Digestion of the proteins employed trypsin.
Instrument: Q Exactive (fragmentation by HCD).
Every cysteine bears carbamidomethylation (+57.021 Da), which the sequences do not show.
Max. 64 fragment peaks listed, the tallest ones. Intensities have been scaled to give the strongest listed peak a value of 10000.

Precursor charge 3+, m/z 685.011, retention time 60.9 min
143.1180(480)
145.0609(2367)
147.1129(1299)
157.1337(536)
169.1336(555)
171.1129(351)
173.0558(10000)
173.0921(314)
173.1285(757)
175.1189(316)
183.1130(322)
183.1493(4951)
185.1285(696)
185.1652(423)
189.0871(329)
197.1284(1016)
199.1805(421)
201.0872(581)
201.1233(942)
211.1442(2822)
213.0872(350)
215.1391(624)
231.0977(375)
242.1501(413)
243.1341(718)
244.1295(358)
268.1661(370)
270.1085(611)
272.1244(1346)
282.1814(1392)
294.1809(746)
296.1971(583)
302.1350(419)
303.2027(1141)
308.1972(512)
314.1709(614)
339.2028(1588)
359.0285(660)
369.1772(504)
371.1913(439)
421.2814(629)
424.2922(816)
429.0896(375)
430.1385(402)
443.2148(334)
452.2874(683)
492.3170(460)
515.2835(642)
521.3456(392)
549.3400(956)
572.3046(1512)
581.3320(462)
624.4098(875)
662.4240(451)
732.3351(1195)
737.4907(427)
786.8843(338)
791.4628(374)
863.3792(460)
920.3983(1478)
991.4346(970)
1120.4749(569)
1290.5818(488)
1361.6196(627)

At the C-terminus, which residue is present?
Lysine [K].

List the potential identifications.
[+43.0058]-EVPLPIAGIEAGMCGPDGVK (0.90)

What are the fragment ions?
173.0558 b1
183.1493 int. PL-CO
211.1442 int. PL
145.0609 a1
339.2028 int. PIAG
572.3046 y6
920.3983 y9
282.1814 int. PIA
272.1244 b2
147.1129 y1
732.3351 y7
303.2027 y3
197.1284 int. VP
991.4346 y10
549.3400 int. PLPIAG
243.1341 int. IE
185.1285 int. IA
452.2874 int. PIAGI
515.2835 y5
421.2814 int. PLPI
1361.6196 y14
215.1391 int. IE-CO
314.1709 int. IEA
270.1085 int. GPD
201.0872 int. EA
1120.4749 y11
169.1336 int. VP-CO
157.1337 int. IA-CO
308.1972 int. PLP
369.1772 b3
1290.5818 y13
143.1180 int. GI-CO
581.3320 int. PIAGIE
863.3792 y8
492.3170 int. PLPIA
371.1913 int. AGIE
242.1501 int. IAG
430.1385 int. CGPD
244.1295 a2
171.1129 int. GI
213.0872 int. PD
173.0921 int. EA-CO

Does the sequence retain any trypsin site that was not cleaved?
The peptide contains none.

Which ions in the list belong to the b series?
b1, b2 and b3.

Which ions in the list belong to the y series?
y1, y3, y5, y6, y7, y8, y9, y10, y11, y13 and y14.